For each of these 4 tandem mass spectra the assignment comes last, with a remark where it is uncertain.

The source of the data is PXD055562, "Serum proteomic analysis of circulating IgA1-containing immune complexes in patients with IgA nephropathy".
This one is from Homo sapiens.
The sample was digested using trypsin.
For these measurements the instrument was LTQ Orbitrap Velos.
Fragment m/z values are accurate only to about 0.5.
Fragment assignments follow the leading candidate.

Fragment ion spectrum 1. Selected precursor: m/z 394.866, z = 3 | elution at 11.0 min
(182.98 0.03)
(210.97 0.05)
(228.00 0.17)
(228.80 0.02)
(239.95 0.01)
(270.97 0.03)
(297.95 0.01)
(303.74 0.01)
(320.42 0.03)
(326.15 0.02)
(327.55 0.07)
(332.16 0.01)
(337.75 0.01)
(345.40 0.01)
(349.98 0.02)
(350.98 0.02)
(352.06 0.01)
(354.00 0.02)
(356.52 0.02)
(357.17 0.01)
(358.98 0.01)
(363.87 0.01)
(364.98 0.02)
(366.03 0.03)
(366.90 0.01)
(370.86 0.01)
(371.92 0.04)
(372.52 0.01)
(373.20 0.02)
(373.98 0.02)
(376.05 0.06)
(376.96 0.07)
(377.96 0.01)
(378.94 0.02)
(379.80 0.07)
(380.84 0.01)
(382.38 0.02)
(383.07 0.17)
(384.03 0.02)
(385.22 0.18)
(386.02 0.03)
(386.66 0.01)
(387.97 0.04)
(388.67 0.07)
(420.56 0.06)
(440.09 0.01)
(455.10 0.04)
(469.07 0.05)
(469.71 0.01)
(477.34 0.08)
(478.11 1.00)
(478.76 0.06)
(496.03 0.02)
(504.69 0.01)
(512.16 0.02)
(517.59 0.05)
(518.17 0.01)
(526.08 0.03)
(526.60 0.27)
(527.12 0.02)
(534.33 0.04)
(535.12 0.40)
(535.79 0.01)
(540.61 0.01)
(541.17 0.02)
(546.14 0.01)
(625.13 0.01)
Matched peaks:
mz,ion
455.10,y6
526.08,y7 +A
478.11,y11²⁺
228.00,b2 +VQ
210.97,b2-NH3
Peptide call: VQGRSEAGAGPGP [25%]

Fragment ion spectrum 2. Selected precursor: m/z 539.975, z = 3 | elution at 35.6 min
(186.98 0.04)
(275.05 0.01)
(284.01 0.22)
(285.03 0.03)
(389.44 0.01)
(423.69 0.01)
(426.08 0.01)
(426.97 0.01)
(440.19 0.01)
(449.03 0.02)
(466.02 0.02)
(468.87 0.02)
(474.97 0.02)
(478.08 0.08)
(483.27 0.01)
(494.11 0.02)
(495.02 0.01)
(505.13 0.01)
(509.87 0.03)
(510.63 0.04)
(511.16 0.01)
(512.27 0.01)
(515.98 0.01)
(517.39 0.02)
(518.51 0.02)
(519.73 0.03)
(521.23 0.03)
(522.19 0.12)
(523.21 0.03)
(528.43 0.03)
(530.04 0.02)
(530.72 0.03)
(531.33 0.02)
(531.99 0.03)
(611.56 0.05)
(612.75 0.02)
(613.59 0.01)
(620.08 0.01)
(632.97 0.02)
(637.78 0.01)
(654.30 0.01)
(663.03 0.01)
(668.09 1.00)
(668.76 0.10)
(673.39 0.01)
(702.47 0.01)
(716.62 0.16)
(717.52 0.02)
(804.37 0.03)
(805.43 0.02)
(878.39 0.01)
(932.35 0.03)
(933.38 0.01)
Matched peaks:
mz,ion
186.98,y2 +PA
284.01,y3 +P
478.08,b5
611.56,b11²⁺
668.09,b12²⁺ +L
716.62,b13²⁺ +P
Peptide call: GVALHRPDVYLLPPA [99%]
Monoisotopic mass: 1616.9039 Da
Bond coverage: 4 of 14
Termini: one end was not made by the enzyme

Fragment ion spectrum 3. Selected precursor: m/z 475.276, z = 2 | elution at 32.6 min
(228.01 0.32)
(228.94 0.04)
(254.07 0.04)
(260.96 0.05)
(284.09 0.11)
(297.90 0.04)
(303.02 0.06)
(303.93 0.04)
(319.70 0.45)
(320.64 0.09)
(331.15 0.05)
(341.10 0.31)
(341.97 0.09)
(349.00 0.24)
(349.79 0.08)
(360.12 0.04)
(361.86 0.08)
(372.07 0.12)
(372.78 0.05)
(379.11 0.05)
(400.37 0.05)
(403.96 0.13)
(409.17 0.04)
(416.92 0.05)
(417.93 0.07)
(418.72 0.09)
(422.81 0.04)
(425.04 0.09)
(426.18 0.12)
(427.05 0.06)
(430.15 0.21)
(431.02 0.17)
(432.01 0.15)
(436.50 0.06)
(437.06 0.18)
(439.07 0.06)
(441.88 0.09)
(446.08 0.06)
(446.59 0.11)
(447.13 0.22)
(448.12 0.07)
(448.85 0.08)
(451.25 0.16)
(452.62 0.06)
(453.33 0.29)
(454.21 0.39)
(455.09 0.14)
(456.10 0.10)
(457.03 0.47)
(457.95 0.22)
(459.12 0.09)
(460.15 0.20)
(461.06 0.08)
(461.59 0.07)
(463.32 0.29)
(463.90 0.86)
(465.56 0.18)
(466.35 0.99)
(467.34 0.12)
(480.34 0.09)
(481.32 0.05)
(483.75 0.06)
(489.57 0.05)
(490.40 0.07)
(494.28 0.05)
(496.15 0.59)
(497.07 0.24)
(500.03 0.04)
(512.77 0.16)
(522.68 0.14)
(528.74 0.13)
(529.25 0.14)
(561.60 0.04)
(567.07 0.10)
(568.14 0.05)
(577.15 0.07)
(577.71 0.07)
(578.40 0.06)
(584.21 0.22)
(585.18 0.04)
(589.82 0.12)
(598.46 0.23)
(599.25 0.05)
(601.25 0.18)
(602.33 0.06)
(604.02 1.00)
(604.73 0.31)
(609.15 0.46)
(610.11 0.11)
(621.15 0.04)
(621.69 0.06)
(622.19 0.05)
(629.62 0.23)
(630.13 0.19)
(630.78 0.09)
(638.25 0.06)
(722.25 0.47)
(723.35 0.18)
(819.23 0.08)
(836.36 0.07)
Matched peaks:
mz,ion
349.00,y3 +SSR
496.15,y4 +F
609.15,y5 +L
722.25,y6 +L
836.36,y7 +N
418.72,y7²⁺
228.01,b2 +IN
341.10,b3 +L
454.21,b4 +L
601.25,b5 +F
331.15,y3-H2O
584.21,b5-NH3
466.35,precursor-H2O²⁺
455.09,b4 iso1
497.07,y4 iso1
585.18,b5-NH3 iso1
602.33,b5 iso1
610.11,y5 iso1
723.35,y6 iso1
Peptide call: INLLFSSR [95%]
Monoisotopic mass: 948.5393 Da
Bond coverage: 5 of 7
Termini: one end was not made by the enzyme

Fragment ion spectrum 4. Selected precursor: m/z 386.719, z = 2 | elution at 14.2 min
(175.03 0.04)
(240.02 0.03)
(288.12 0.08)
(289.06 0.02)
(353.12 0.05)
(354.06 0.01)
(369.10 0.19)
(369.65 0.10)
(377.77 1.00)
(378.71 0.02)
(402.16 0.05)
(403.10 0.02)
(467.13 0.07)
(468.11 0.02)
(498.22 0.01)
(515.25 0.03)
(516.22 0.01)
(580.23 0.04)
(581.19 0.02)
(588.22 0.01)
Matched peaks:
mz,ion
175.03,y1 +R
402.16,y4 +GAV
515.25,y5 +L
240.02,b2-H2O
353.12,b3-H2O
580.23,b6-H2O
377.77,precursor-H2O²⁺
403.10,y4 iso1
516.22,y5 iso1
Peptide call: QELGAVR [99%]
Monoisotopic mass: 771.4239 Da
Bond coverage: 3 of 6
Species: Homo sapiens
Termini: one end was not made by the enzyme